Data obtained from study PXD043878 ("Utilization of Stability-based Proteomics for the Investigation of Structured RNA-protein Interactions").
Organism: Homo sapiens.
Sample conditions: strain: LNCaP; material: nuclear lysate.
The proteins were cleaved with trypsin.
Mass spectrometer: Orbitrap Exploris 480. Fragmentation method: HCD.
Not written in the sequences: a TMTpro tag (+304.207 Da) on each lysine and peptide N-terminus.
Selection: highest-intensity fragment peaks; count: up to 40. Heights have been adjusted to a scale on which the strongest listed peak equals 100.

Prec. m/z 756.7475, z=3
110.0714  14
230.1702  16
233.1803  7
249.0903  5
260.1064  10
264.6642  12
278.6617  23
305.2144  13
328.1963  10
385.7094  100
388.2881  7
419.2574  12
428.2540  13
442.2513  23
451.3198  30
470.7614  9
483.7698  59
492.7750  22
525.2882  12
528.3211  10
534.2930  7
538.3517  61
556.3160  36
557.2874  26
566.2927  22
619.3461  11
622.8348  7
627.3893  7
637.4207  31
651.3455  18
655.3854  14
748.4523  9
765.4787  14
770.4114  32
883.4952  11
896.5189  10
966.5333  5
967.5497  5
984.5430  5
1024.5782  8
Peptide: GGHVDLTM[+15.9949]LGAMQVSK, 99%
Chemical formula: C85[13C]14H168N22[15N]4O29S2; Mass error: -2.5 ppm; Intensity explained: 87%; Bonds covered: 14 of 15; Source protein: Succinyl-CoA:3-ketoacid coenzyme A transferase 1, mitochondrial (OXCT1, P55809); Species: Homo sapiens; Measured neutral mass: 2267.221 Da
Marked peaks: y1+ 451.3198; y2+ 538.3517; y3+ 637.4207; y4+ 765.4787; y5+ 896.5189; y6+ 967.5497; y7+ 1024.5782; b2+ 419.2574; b3+ 556.3160; b3++ 278.6617; b4+ 655.3854; b4++ 328.1963; b5+ 770.4114; b5++ 385.7094; b6+ 883.4952; b6++ 442.2513; b7+ 984.5430; b7++ 492.7750; b8++ 566.2927; b9++ 622.8348; b10++ 651.3455; y4-NH3+ 748.4523; b7-H2O+ 966.5333; b7-H2O++ 483.7698; b8-H2O++ 557.2874; a3+ 528.3211; a4+ 627.3893; int. TM[+15.9949] 249.0903; int. MQ 260.1064; H immonium 110.0714; whole tag 305.2144